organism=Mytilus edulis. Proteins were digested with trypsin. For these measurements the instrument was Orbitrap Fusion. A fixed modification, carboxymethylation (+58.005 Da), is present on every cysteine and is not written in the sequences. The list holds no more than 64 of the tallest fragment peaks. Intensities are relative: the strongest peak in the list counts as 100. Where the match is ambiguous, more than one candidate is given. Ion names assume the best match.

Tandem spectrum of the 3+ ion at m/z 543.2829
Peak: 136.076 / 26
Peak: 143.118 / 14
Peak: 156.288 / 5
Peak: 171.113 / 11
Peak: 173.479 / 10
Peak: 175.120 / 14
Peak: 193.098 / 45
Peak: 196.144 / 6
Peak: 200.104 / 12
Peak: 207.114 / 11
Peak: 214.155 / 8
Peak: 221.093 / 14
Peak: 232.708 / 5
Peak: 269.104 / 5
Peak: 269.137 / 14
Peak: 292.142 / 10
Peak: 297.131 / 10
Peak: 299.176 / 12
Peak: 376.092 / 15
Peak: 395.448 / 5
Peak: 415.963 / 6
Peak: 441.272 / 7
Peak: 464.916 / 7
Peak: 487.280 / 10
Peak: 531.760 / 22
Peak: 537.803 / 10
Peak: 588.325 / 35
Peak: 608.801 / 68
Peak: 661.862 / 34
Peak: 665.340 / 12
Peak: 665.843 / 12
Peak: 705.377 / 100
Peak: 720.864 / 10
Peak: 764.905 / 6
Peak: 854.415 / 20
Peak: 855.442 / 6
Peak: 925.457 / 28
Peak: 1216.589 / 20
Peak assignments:
m/z 175.120: y_1
m/z 854.415: y_6
m/z 925.457: y_7
m/z 531.760: y_8²⁺
m/z 1216.589: y_10
m/z 608.801: y_10²⁺
m/z 665.340: y_11²⁺
m/z 171.113: b_2
m/z 299.176: b_3
m/z 720.864: y_12-NH3²⁺
m/z 143.118: a_2
m/z 292.142: internal PGH
m/z 665.843: y_11²⁺ M+1
Best match: VAQLPGHAQEFFQR [secure]
Mods: none | Formula: C74H110N22O20 | Theoretical neutral mass: 1626.8267 Da | Precursor error: +0.1 ppm | Share of listed intensity explained: 38% | Bonds covered: 7 of 13 | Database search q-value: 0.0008 | Source protein: SLC25A23S (MEDL_18831, A0A8S3RCR9) | Organism: Mytilus edulis | Observed mass: 1626.827 Da | Order taken from the database: V1-A2, P5-G6, Q9-Q13